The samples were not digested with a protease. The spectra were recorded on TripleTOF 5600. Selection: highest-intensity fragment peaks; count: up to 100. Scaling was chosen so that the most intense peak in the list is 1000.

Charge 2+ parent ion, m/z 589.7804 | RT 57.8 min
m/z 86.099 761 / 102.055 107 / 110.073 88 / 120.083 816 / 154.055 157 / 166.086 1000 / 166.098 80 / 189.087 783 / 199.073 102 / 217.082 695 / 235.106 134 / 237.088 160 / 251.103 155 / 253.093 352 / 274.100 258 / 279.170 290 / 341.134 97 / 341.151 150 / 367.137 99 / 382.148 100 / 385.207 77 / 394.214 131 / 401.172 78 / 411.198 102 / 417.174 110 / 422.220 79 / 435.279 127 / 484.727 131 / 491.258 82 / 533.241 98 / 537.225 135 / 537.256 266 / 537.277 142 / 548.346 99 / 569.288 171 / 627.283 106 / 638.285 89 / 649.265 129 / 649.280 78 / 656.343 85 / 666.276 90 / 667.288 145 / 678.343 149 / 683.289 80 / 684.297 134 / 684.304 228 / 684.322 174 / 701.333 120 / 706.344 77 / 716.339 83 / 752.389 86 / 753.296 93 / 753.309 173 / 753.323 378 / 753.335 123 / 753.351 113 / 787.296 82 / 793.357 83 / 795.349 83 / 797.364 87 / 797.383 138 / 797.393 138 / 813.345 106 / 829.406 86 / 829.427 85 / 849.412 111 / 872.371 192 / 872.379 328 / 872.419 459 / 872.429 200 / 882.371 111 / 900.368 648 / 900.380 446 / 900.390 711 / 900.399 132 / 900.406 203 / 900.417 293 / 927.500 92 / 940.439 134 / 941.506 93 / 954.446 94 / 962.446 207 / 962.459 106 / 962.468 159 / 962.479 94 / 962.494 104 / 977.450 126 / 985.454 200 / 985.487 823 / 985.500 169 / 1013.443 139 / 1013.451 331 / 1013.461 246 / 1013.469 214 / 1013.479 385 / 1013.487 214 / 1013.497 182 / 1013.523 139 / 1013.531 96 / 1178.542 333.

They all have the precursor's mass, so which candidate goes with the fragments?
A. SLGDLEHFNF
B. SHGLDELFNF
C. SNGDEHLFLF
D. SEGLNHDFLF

It is D, SEGLNHDFLF. Matched b and y ions per candidate: 2 for A, 3 for B, 5 for C and 9 for D.

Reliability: 99%
Annotation: 166.09 is y1 | 279.17 is y2 | 962.47 is y8 | 217.08 is b2 | 274.10 is b3 | 638.29 is b6 | 753.32 is b7 | 900.38 is b8 | 1013.47 is b9 | 537.26 is y9-H2O(2+) | 199.07 is b2-H2O | 882.37 is b8-H2O | 189.09 is a2 | 1178.54 is p | 367.14 is internal-NHD | 86.10 is imm. L/I | 102.06 is imm. E | 110.07 is imm. H | 120.08 is imm. F